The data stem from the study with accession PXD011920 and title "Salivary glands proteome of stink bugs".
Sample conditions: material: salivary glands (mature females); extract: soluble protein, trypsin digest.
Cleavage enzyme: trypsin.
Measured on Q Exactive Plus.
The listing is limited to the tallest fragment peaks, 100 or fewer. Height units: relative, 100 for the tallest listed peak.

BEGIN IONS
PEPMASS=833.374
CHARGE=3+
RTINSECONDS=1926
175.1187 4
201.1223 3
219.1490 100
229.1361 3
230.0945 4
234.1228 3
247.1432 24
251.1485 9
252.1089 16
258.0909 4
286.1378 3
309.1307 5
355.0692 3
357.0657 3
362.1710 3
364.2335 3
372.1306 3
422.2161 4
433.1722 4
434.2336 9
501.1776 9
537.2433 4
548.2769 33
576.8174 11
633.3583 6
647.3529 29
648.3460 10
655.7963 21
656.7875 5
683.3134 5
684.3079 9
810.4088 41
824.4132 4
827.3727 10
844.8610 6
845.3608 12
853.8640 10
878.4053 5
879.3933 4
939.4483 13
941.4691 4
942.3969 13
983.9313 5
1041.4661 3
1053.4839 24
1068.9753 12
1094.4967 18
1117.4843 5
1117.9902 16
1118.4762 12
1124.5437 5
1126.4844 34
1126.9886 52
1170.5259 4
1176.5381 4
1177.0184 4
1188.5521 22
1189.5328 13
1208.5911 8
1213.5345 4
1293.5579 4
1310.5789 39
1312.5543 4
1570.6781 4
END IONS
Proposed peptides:
  FVDGLM(ox)IHSGDPC(cam)NEYVNSATR, probability 0.99
Modified residues: oxidation on M6 and carbamidomethylation on C13; Formula: C105H160N30O37S2; Intensity explained: 78%; Backbone bonds with an ion: 13 of 21; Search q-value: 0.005
Ions assigned:
175.1187,y1+
219.1490,a2+
229.1361,b2-H2O+
230.0945,int(PC(cam)-CO)
247.1432,b2+
251.1485,int(IH)
258.0909,int(PC(cam))
286.1378,int(DGL)
362.1710,b3+
372.1306,int(PC(cam)N)
433.1722,int(DGLM(ox))
434.2336,y4+
501.1776,int(PC(cam)NE)
548.2769,y5+
647.3529,y6+
655.7963,y11++
810.4088,y7+
827.3727,p-H2O+++
844.8610,b15++
845.3608,y15-NH3++
853.8640,y15++
939.4483,y8+
983.9313,y17++
1053.4839,y9+
1068.9753,y19++
1094.4967,y20-CH4SO++
1117.4843,y20-H2O++
1117.9902,y20-NH3++
1124.5437,b11-CH4SO+
1126.4844,y20++
1126.9886,y20++ isotope
1170.5259,b11-H2O+
1188.5521,b11+
1213.5345,y10+
1293.5579,y11-NH3+
1310.5789,y11+